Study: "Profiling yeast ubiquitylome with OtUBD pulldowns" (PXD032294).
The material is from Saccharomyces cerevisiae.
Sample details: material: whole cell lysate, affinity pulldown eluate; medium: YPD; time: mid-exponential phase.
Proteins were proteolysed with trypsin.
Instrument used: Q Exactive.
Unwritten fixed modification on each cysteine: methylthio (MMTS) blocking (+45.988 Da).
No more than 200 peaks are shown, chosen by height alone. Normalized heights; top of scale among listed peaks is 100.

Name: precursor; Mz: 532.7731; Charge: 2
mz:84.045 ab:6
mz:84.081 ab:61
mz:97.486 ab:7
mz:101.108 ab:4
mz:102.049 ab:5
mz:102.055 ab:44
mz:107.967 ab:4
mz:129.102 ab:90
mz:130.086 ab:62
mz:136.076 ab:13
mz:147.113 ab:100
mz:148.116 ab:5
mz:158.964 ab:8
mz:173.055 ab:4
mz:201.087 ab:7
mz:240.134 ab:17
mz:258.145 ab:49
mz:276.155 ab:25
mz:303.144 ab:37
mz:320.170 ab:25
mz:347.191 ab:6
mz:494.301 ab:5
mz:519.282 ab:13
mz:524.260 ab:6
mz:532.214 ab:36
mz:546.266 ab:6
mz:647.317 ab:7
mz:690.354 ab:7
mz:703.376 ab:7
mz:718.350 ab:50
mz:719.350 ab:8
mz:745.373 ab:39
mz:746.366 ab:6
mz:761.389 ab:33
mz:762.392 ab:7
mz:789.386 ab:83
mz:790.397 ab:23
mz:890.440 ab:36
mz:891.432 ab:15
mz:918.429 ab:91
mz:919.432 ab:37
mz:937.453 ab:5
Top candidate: YRPETAAEK
Match confidence: 99%
Calculated monoisotopic mass: 1063.5298 Da | Matched intensity: 88% | Bonds covered: 6 of 8 | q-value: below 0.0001 | Order not fixed by the main ion series: Y1-R2, P3-E4
Peaks accounted for:
- imm E-H2O, 84.045
- imm K-NH3, 84.081
- imm K, 101.108
- imm E, 102.055
- y1-H2O+, 129.102
- y1-NH3+, 130.086
- imm Y, 136.076
- y1+, 147.113
- y1+ M+1, 148.116
- internal-AE, 201.087
- y2-H2O+, 258.145
- y2+, 276.155
- b2-NH3+, 303.144
- b2+, 320.170
- y3+, 347.191
- prec-NH3++, 524.260
- b4+, 546.266
- b5+, 647.317
- a6+, 690.354
- b6+, 718.350
- b6+ M+1, 719.350
- y7+, 745.373
- a7+, 761.389
- a7+ M+1, 762.392
- b7+, 789.386
- b7+ M+1, 790.397
- a8+, 890.440
- b8+, 918.429
- b8+ M+1, 919.432